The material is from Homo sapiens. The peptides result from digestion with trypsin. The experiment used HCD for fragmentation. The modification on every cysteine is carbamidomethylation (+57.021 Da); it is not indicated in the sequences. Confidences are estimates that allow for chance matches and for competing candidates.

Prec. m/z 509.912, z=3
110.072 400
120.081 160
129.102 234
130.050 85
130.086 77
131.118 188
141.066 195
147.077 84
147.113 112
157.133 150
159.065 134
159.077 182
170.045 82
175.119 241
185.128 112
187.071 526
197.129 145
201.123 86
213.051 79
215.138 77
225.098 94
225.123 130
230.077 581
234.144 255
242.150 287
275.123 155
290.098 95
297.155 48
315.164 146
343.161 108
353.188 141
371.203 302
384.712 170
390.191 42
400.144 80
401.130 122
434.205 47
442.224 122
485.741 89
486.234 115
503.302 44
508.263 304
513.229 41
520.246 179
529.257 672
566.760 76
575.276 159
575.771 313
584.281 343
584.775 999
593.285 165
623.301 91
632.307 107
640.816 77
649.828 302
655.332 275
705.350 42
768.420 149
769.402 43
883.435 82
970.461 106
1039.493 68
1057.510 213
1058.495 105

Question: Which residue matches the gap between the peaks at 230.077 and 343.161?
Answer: It works out to 113.084, which fits leucine or isoleucine (L/I) (residue mass 113.084).

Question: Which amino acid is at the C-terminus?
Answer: Lysine (K)

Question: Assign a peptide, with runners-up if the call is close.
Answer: {"[+43.0058]-GELQSSDLFHHSK": "secure"}

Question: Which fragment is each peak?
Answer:
- imm(H), 110.072
- imm(F), 120.081
- y1-H2O, 129.102
- y1-NH3, 130.086
- y1, 147.113
- internal-HS, 225.098
- b2, 230.077
- y2, 234.144
- internal-LQ, 242.150
- internal-HH, 275.123
- internal-SSD, 290.098
- a3, 315.164
- b3, 343.161
- y3-H2O, 353.188
- y3, 371.203
- y6²⁺, 384.712
- y7²⁺, 442.224
- y8²⁺, 485.741
- y4, 508.263
- y9-H2O²⁺, 520.246
- y9²⁺, 529.257
- y10-H2O²⁺, 584.281
- y10-NH3²⁺, 584.775
- y10²⁺, 593.285
- y11-H2O²⁺, 640.816
- y11²⁺, 649.828
- y5, 655.332
- y12-H2O²⁺, 705.350
- y6, 768.420
- y7, 883.435
- y9-H2O, 1039.493
- y9, 1057.510

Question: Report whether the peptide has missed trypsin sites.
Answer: No, none.